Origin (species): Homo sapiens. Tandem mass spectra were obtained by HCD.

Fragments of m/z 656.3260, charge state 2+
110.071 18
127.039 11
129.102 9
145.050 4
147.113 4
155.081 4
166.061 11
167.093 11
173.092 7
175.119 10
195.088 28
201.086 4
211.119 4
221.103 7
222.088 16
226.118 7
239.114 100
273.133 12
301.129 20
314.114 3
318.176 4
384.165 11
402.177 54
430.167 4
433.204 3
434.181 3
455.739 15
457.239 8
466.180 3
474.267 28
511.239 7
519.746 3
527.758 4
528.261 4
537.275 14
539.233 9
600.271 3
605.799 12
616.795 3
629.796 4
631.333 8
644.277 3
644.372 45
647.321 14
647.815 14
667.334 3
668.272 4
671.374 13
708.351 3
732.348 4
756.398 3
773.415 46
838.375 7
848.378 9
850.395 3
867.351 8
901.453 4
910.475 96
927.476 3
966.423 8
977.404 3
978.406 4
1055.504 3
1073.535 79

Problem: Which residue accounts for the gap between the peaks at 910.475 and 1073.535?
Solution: Observed difference: 163.060. Matching residue: tyrosine (Y). Residue mass: 163.063.

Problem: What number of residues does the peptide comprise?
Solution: The peptide has 11 residues.

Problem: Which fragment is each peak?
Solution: 239.114 b2, 910.475 y8, 1073.535 y9, 402.177 b3, 773.415 y7, 644.372 y6, 474.267 y4, 301.129 HY internal, 110.071 imm H, 455.739 y8(2+), 537.275 y9(2+), 647.815 parent-NH3(2+), 647.321 parent-H2O(2+), 605.799 y10(2+), 273.133 HY-CO internal, 384.165 b3-H2O, 175.119 y1, 539.233 b4, 457.239 y4-NH3, 221.103 b2-H2O, 511.239 a4, 838.375 b7, 528.261 y9-H2O(2+), 211.119 a2, 668.272 b5

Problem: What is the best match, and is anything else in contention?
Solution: THYHEGLPTTR, probability 0.99

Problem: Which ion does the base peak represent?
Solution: Assignment for m/z 239.114: b2, i.e. the first 2 residues (TH), charge 1+.

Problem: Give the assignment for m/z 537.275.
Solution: That's y9(2+) at m/z 537.275, in other words the last 9 residues (YHEGLPTTR), charge 2+.